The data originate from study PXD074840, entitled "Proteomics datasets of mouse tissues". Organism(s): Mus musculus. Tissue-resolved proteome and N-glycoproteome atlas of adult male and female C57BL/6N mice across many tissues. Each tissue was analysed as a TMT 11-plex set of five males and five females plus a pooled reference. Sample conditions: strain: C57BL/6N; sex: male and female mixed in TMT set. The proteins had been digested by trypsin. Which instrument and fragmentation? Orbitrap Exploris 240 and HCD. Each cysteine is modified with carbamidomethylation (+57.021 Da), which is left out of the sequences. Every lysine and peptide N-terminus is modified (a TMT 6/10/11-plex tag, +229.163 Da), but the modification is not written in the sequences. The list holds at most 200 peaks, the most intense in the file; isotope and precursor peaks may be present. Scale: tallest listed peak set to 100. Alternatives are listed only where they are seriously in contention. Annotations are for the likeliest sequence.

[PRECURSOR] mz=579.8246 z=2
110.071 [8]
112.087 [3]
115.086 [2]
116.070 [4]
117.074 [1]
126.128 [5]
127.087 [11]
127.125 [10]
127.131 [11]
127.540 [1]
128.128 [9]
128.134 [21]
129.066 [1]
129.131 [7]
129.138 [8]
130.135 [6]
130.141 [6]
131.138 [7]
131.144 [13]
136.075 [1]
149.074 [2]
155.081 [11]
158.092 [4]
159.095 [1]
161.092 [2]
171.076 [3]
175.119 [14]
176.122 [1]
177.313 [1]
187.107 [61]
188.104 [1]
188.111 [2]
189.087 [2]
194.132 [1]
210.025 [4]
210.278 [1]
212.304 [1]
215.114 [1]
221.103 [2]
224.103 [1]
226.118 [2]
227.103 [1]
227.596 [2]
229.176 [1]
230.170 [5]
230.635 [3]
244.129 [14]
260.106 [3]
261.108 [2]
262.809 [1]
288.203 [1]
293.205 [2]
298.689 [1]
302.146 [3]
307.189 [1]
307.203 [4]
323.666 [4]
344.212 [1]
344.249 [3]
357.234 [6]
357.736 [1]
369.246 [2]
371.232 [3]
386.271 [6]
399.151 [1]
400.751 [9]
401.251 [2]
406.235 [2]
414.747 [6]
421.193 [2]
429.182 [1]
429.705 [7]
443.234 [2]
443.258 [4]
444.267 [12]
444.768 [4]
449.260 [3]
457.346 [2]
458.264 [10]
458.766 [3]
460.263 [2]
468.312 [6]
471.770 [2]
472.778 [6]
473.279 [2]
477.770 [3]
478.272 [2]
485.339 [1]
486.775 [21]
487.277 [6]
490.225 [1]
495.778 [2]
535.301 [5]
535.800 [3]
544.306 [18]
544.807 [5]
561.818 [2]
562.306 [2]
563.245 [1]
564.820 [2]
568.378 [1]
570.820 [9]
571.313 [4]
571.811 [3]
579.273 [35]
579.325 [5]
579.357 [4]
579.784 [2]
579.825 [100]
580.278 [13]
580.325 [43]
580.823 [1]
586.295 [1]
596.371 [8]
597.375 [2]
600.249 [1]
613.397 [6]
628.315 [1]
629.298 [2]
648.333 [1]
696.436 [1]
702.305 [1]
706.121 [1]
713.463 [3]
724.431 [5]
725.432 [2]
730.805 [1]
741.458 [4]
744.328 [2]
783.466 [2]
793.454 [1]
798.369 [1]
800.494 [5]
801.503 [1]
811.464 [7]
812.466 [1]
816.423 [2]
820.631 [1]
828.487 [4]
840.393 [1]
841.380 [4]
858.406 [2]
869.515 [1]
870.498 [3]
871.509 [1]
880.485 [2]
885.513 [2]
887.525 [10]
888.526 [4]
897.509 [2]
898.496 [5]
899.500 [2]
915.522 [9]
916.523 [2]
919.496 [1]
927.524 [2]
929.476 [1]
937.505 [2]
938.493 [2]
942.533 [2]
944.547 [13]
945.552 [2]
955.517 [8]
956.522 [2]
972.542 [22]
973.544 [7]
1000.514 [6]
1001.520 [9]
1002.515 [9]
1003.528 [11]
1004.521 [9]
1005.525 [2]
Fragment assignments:
112.087 → R-NH3 immonium
126.128 → tag reporter
127.087 → internal-GP-CO
127.125 → tag reporter
127.131 → tag reporter
128.128 → tag reporter
128.134 → tag reporter
129.131 → tag reporter
129.138 → tag reporter
130.135 → tag reporter
130.141 → tag reporter
131.138 → tag reporter
131.144 → tag reporter
155.081 → internal-GP
187.107 → y2+
188.111 → y2+ iso1
226.118 → y3-H2O+
230.170 → whole tag
244.129 → y3+
371.232 → b4++
386.271 → b1+
406.235 → b5-NH3++
414.747 → b5++
449.260 → b6-H2O++
457.346 → a2+
458.264 → b6++
458.766 → b6++ iso1
468.312 → b2-NH3+
477.770 → b7-H2O++
478.272 → b7-H2O++ iso1
485.339 → b2+
486.775 → b7++
487.277 → b7++ iso1
535.301 → b8++
535.800 → b8++ iso1
570.820 → precursor-H2O++
571.313 → precursor-NH3++
571.811 → precursor-NH3++ iso1
579.825 → precursor++
580.325 → precursor++ iso1
580.823 → precursor++ iso2
596.371 → b3-NH3+
597.375 → b3-NH3+ iso1
613.397 → b3+
713.463 → a4+
724.431 → b4-NH3+
725.432 → b4-NH3+ iso1
741.458 → b4+
800.494 → a5+
801.503 → a5+ iso1
811.464 → b5-NH3+
812.466 → b5-NH3+ iso1
828.487 → b5+
887.525 → a6+
888.526 → a6+ iso1
897.509 → b6-H2O+
898.496 → b6-NH3+
899.500 → b6-NH3+ iso1
915.522 → b6+
916.523 → b6+ iso1
944.547 → a7+
945.552 → a7+ iso1
955.517 → b7-NH3+
956.522 → b7-NH3+ iso1
972.542 → b7+
973.544 → b7+ iso1
Best hit: RVQQSSGPA 99%
Modified residues: only the fixed ones | Chemical formula: C45[13C]4H84N15[15N]O16 | Precursor mass error: -0.8 ppm | Intensity explained: 63% | Bond coverage: 8 of 8 | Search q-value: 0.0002 | Protein match: Mitochondrial import inner membrane translocase subunit Tim10 (Timm10, P62073) | Taxon: Mus musculus | Residues the ladder does not order: none